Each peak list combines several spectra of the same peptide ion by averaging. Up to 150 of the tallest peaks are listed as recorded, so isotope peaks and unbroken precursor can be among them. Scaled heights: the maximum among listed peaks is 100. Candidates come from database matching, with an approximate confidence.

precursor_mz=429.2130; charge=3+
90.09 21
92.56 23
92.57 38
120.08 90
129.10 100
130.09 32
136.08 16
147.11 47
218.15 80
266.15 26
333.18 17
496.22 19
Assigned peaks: y1 +K (147.11); y2 +A (218.15); y3 +D (333.18); b4 (496.22); y1-H2O (129.10); y1-NH3 (130.09); Imm-F (120.08); Imm-Y (136.08)
Leading candidate: KYCTPNVFDAK
Reliability: 90%
Modifications: none
Elemental formula: C58H88N14O17S
Intensity explained: 79%
Taxon: Escherichia coli
Residues the ladder does not order: K1-T4, P5-F8

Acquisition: The specimen is from Escherichia coli. The fragmentation method was HCD.